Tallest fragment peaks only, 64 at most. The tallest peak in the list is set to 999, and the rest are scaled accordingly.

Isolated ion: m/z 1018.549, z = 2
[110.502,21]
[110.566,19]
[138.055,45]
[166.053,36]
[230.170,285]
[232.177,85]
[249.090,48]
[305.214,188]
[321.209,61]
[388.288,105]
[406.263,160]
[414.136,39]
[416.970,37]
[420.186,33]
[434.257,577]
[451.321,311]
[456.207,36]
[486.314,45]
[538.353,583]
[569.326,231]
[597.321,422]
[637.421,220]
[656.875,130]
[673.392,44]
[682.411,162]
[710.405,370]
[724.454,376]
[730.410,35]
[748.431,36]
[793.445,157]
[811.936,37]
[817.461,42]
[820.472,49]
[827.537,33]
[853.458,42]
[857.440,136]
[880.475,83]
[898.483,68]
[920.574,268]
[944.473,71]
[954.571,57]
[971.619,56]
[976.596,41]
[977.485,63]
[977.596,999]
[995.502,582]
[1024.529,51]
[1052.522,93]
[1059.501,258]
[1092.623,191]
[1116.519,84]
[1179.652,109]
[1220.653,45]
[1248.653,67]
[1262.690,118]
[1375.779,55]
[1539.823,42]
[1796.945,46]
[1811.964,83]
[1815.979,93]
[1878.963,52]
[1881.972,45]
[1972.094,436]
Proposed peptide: [TMTpro]-EYLM[Oxidation]SN[Deamidated]GPVSVSK[TMTpro], secure
Modified residues: a TMTpro tag on the N-terminus, oxidation on M4, deamidation on N6 and a TMTpro tag on K13; Formula: C77[13C]14H148N16[15N]4O29S; Bond coverage: 11 of 12; Protein match: 2-acylglycerol O-acyltransferase 1 (Mogat1, Q91ZV4); Species: Mus musculus; Order not fixed by the main ion series: P8-V9
Fragment annotation:
451.321  y1
538.353  y2
637.421  y3
724.454  y4
920.574  y6
977.596  y7
1092.623  y8
1179.652  y9
434.257  b1
597.321  b2
710.405  b3
857.440  b4
944.473  b5
1059.501  b6
1116.519  b7
1262.690  y10-CH4SO
1375.779  y11-CH4SO
793.445  b4-CH4SO
880.475  b5-CH4SO
995.502  b6-CH4SO
1052.522  b7-CH4SO
406.263  a1
569.326  a2
682.411  a3
305.214  intact tag

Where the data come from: This sample is of Mus musculus origin. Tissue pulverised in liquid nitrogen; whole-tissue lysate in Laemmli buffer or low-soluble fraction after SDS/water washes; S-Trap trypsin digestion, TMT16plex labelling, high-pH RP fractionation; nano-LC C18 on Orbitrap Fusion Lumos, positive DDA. Sample details: strain: C57BL/6J; genotype: wild type; mixed in run: ages 6, 15, 24 and 30 months. Protein cleavage by trypsin. MS/MS acquired on Orbitrap Fusion Lumos.